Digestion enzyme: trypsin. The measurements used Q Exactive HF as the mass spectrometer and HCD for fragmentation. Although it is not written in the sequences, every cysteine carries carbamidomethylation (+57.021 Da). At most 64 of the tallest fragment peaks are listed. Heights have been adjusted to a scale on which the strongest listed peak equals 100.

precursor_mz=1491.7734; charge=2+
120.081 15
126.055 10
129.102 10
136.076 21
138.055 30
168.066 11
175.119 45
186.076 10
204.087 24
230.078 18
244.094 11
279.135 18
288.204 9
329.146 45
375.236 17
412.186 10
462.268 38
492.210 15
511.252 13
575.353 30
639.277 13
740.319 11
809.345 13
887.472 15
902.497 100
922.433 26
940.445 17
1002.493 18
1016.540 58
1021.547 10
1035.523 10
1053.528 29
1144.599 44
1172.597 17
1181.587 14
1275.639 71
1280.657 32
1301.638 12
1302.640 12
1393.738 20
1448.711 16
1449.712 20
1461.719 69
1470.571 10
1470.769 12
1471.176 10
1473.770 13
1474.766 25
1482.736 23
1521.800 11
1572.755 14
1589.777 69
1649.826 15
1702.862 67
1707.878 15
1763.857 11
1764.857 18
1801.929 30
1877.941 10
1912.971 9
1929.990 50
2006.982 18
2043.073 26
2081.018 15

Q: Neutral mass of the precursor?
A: 2981.532 Da = 2 × (m/z − 1.00728).

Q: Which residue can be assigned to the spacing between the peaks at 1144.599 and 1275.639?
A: Peak-to-peak difference 131.040; matches methionine (M), residue mass 131.040.

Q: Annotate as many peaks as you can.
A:
- immonium F, 120.081
- immonium Y, 136.076
- y_1, 175.119
- b_2, 230.078
- y_2, 288.204
- b_3, 329.146
- y_3, 375.236
- YFT internal, 412.186
- y_4, 462.268
- b_4, 492.210
- y_5, 575.353
- b_5, 639.277
- b_7-H2O, 809.345
- y_8, 902.497
- b_8-H2O, 922.433
- b_8, 940.445
- y_9, 1016.540
- b_9-H2O, 1035.523
- b_9, 1053.528
- y_10, 1144.599
- b_10, 1181.587
- y_11, 1275.639
- b_11, 1280.657
- b_12, 1393.738
- y_12, 1461.719
- b_13, 1521.800
- y_13-NH3, 1572.755
- y_13, 1589.777
- y_14, 1702.862
- b_14, 1707.878
- y_15, 1801.929
- y_16-NH3, 1912.971
- y_16, 1929.990
- y_17, 2043.073
- b_17, 2081.018

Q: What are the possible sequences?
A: NDVYFTSLIQVIQWMQNPTELSSLR, 99%
Further peaks fit a co-eluting peptide: TLSSSTQASIEIDSLFEGIDFYTSITR [z=2] - y_8 1002.493, y_10 1172.597, y_11 1301.638, y_12 1448.711, y_15 1763.857